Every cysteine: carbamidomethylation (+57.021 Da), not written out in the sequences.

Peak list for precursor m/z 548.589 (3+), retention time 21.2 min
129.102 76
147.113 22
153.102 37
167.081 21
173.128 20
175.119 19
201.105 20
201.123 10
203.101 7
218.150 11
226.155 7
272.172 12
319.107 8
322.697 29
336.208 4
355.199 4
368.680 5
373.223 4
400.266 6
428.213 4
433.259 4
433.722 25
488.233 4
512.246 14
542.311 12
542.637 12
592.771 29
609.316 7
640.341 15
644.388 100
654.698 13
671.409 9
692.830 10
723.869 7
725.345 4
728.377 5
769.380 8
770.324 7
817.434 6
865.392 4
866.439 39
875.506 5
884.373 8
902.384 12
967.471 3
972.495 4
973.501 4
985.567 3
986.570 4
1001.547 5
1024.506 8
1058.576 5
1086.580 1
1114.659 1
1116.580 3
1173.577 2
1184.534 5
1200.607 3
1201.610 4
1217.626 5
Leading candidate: QMSLCGTPEKSSYR - 99%
Explained intensity: 25%
Cleavages seen: 8 of 13
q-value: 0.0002
Organism: Homo sapiens
Precursor neutral mass: 1642.745 Da
Fragment ions: 866.439 -> y7, 592.771 -> y10(2+), 433.722 -> y7(2+), 175.119 -> y1, 640.341 -> y5, 512.246 -> y4, 692.830 -> y12(2+), 1024.506 -> y9, 319.107 -> internal CGT, 769.380 -> y6, 1184.534 -> y10, 355.199 -> internal PEK

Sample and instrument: Sample species: Homo sapiens. The study asks how cells balance plasma membrane budding and late endosome fusion in extracellular vesicle release, following up a CRISPRa screen that identified MARCKSL1 as a regulator of CD63 surface display. These runs are gel bands from TurboID proximity biotinylation pull-downs used to find MARCKSL1 interaction partners in human cells. For digestion, trypsin was used. Ion dissociation was performed by HCD.